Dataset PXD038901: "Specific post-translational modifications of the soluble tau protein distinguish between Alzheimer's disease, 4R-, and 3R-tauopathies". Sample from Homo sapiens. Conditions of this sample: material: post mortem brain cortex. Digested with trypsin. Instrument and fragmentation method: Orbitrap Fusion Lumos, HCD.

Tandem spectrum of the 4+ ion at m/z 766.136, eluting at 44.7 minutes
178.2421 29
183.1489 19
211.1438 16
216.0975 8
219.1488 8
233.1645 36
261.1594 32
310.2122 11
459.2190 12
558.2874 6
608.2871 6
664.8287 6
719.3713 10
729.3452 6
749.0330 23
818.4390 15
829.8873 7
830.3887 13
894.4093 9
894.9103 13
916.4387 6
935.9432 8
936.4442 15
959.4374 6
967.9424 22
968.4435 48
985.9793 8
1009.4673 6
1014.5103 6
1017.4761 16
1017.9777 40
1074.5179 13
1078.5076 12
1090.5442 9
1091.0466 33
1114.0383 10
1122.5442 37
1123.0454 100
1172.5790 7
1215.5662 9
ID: IFVGSSQVPIVFENTDLHSYVVM(ox)NHGR (prob. 0.90)
PTMs: oxidation on M23
Molecular formula: C137H209N37O41S
Matched intensity: 52%
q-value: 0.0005
Protein match: Nidogen-1 (NID1, P14543)
Residues: 442-468
Species: Homo sapiens
Precursor neutral mass: 3060.515 Da
Order not fixed by the main ion series: I1-F2, V3-Q7, P9-I10, N14-D16, S19-V21, V22-R27
Assigned peaks:
* 233.1645 = a(2)
* 261.1594 = b(2)
* 310.2122 = VPI internal
* 608.2871 = y(10)^2
* 664.8287 = y(11)^2
* 719.3713 = b(7)
* 729.3452 = y(6)
* 818.4390 = b(8)
* 829.8873 = y(14)^2
* 830.3887 = y(14)^2 isotope
* 894.4093 = y(15)^2
* 894.9103 = y(15)^2 isotope
* 935.9432 = y(16)-64^2
* 936.4442 = y(16)-64^2 isotope
* 959.4374 = y(16)-17^2
* 967.9424 = y(16)^2
* 968.4435 = y(16)^2 isotope
* 1014.5103 = y(9)-64
* 1017.4761 = y(17)^2
* 1078.5076 = y(9)
* 1090.5442 = y(19)-64^2
* 1114.0383 = y(19)-17^2
* 1122.5442 = y(19)^2
* 1215.5662 = y(10)